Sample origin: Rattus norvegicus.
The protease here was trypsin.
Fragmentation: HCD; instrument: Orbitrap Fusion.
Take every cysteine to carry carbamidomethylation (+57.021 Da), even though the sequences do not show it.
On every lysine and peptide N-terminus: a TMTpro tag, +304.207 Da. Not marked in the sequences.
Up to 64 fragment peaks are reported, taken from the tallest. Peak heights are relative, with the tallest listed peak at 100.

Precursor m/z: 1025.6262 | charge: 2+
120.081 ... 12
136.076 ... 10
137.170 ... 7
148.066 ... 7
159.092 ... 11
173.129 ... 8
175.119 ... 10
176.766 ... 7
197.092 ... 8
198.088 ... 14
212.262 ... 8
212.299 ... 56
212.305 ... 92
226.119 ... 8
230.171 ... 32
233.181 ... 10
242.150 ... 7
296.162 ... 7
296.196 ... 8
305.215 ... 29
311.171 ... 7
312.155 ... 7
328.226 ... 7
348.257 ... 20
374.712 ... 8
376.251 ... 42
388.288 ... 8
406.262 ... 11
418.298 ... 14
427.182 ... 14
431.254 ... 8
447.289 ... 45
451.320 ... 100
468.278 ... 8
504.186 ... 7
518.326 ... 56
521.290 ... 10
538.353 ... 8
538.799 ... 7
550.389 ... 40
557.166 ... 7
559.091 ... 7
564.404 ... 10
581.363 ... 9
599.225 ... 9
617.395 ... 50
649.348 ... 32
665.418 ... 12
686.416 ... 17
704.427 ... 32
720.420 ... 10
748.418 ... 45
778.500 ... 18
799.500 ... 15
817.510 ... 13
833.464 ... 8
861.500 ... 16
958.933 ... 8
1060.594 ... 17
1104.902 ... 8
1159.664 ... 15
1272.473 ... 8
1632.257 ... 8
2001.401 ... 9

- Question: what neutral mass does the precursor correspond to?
  Subtract 1.00728 from the m/z and multiply the result by 2: 2049.238 Da.

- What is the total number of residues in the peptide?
  A total of 14 residues.

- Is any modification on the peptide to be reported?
  No.

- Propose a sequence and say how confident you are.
  AAAVSLENVLLDVK
Match confidence: firm, 99%

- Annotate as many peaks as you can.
  451.320 y1
550.389 y2
665.418 y3
778.500 y4
376.251 b1
447.289 b2
518.326 b3
617.395 b4
704.427 b5
817.510 b6
1060.594 b8
1159.664 b9
686.416 b5-H2O
799.500 b6-H2O
348.257 a1
242.150 internal-AAV
305.215 intact tag